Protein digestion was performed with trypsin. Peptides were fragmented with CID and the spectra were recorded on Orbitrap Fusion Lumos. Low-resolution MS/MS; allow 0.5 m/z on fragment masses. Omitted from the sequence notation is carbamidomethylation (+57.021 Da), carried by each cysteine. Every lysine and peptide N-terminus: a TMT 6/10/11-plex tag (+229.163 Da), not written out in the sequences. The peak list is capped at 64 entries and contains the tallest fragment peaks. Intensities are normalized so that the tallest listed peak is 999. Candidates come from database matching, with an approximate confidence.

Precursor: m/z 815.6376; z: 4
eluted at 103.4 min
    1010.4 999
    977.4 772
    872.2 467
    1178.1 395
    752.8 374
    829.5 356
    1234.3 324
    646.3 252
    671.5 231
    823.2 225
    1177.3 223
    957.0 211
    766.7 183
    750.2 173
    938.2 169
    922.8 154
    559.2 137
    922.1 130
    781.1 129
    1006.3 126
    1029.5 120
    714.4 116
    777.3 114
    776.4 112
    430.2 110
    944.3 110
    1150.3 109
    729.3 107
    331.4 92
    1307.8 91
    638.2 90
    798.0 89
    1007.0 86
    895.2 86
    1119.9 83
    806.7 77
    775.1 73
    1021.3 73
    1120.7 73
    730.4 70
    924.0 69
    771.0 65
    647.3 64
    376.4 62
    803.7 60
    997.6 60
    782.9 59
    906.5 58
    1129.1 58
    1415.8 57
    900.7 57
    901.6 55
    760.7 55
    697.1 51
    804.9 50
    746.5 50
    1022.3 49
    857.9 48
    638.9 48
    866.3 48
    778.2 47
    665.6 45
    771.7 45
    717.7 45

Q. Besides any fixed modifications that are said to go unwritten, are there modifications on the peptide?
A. Yes. To be listed: phosphorylation on S13.

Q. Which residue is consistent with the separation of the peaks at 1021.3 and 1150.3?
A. The separation is 129.0, consistent with glutamate (E) at residue mass 129.0.

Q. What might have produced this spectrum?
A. QPEKEEEEEAGES[+79.9663]VEDIFSEVVGR
P(correct): 99%

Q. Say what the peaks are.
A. 430.2 y4+ | 559.2 y5+ | 646.3 y6+ | 647.3 y6+ M+1 | 729.3 b8++ | 752.8 y14-H3PO4++ | 776.4 y7-NH3+ | 829.5 b10++ | 857.9 b11++ | 906.5 y8+ | 922.8 b12++ | 957.0 b13-H3PO4++ | 1006.3 b13++ or b14-H3PO4++ | 1021.3 y9+ | 1022.3 y9+ M+1 | 1119.9 b15++ | 1150.3 y10+ | 1177.3 b16++ | 1234.3 b17++ | 1307.8 b18++